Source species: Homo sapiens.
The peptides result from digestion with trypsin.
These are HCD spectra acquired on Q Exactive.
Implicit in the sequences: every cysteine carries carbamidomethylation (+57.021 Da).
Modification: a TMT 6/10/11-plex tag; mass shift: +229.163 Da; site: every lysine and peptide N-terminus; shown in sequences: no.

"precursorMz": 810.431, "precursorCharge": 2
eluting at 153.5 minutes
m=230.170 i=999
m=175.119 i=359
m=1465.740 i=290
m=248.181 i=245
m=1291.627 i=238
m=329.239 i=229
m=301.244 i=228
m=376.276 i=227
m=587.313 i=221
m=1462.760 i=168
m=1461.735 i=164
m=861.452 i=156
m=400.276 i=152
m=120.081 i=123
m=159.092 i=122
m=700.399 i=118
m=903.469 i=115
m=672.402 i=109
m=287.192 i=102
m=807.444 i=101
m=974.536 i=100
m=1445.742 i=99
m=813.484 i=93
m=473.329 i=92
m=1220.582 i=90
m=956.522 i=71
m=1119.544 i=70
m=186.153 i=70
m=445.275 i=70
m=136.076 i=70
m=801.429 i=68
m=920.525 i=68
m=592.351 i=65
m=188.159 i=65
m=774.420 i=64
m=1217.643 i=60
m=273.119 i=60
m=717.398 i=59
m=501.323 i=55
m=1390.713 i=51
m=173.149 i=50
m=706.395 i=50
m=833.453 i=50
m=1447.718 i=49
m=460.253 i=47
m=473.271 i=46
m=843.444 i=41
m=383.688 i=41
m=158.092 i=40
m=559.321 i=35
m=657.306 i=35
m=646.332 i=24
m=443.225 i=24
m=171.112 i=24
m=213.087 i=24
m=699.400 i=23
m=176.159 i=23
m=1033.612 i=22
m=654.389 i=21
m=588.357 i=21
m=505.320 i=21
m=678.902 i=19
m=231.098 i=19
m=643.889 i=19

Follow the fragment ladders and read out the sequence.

At charge 2+, a precursor m/z of 810.431 gives a neutral mass of 1618.847 Da.

We read the y series from the C-terminus, starting from water plus a proton (19.018):
y1 175.119: +156.101 = R
y(n) 460.253: +285.134 = a gap that may be E + R, or V + W (this step gives no order)
y(n) 646.332: +186.079 = W
y(n) 903.469: +257.137 = a gap that may be R + T (this step gives no order)
y(n) 1119.544: +216.075 = a gap that may be D + T, or E + S (this step gives no order)
y(n) 1220.582: +101.038 = T
y(n) 1291.627: +71.045 = A
Final y -> MH+: 328.23 = V with the terminal +229.16

b ladder from the N-terminus, baseline proton = 1.007:
b1 329.239: +328.232 = V with the terminal +229.16
b2 400.276: +71.037 = A
b3 501.323: +101.047 = T
b4 588.357: +87.034 = S
b5 717.398: +129.041 = E
b6 774.420: +57.022 = G
b7 861.452: +87.032 = S
b8 974.536: +113.084 = L/I
b10 1217.643: +243.107 = a gap that may be G + W (this step gives no order)
b12 1445.742: +228.099 = a gap that may be D + L/I, or E + V, or M + P, or N + N (this step gives no order)
Last b -> MH+ - H2O (whole peptide): 156.10 = R

The complement of y 460.253 lies 57.03 from b 1217.643: G

What the steps support is VATSEGSLWG<gap 228.099>R; they leave the rest open. Leu and Ile weigh the same, so both are written L.

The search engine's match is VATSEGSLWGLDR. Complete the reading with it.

228.099: LD, 228.111 by calculation
The peptide's calculated mass is 1618.852 Da.

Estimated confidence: 0.99
Ions assigned:
158.09 → y1-NH3
159.09 → imm W
171.11 → int(GL)
175.12 → y1
230.17 → whole tag
273.12 → y2-NH3
301.24 → a1
329.24 → b1
400.28 → b2
443.23 → y4-NH3
460.25 → y4
473.33 → a3
501.32 → b3
588.36 → b4
646.33 → y5
717.40 → b5
774.42 → b6
801.43 → precursor-H2O^2+
833.45 → a7
843.44 → b7-H2O
861.45 → b7
903.47 → y8
956.52 → b8-H2O
974.54 → b8
1119.54 → y10
1217.64 → b10
1220.58 → y11
1291.63 → y12
1445.74 → b12